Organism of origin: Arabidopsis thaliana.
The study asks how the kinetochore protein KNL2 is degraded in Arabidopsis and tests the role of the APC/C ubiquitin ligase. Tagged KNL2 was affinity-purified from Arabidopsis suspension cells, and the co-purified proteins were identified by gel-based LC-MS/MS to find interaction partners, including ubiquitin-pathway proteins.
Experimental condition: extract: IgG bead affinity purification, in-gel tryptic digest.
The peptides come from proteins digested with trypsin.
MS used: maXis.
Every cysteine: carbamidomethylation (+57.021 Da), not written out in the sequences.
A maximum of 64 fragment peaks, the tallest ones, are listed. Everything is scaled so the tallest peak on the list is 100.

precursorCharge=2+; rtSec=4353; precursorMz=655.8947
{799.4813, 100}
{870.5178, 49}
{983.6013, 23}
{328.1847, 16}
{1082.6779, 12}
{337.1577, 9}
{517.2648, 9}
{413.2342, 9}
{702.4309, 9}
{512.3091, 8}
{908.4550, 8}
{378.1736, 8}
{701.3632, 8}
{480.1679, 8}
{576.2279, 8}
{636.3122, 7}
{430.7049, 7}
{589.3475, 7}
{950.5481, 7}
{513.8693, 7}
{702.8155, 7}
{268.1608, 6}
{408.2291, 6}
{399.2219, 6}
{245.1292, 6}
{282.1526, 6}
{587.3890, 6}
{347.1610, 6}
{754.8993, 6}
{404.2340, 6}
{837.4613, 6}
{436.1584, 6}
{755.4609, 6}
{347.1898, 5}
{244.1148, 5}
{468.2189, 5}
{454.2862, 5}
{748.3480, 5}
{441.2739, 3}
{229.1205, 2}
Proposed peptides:
#1 DIVLAPLGLFPR (confidence 99%)
PTMs: none
Elemental formula: C63H103N15O15
Precursor mass error: -0.7 ppm
Explained intensity: 55%
Bonds covered: 6 of 11
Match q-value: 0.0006
Observed mass: 1309.775 Da
Stretches of unproven order: D1-I2, G8-R12
Ion assignments: 589.35 (y5) | 702.43 (y6) | 799.48 (y7) | 870.52 (y8) | 983.60 (y9) | 1082.68 (y10) | 229.12 (b2) | 328.18 (b3) | 441.27 (b4) | 512.31 (b5) | 245.13 (FP internal)